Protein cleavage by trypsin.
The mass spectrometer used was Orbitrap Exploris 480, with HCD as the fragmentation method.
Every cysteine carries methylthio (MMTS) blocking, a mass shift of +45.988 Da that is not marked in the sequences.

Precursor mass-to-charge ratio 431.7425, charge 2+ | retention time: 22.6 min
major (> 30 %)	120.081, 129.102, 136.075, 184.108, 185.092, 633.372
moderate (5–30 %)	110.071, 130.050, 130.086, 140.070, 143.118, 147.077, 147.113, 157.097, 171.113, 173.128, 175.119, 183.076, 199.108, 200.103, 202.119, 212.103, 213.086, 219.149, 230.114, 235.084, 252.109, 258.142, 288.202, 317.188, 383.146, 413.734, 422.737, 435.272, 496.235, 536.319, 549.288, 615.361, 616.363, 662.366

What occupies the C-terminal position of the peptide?
R = arginine.

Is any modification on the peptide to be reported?
No modification to report.

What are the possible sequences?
{"QTPTFLR": 0.99}

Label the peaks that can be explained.
m/z 175.119: y1
m/z 288.202: y2
m/z 435.272: y3
m/z 536.319: y4
m/z 633.372: y5
m/z 317.188: y5++
m/z 230.114: b2
m/z 615.361: y5-H2O
m/z 212.103: b2-H2O
m/z 213.086: b2-NH3
m/z 202.119: a2
m/z 422.737: precursor-H2O++
m/z 171.113: internal-TP-CO
m/z 199.108: internal-TP
m/z 120.081: immonium F

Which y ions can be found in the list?
y1, y2, y3, y4 and y5.

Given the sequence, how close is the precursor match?
theoretical_mz=431.7427; error=-0.5 ppm.

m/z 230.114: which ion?
The identity of the m/z 230.114 peak is b2: the first 2 residues (QT), charge 1+.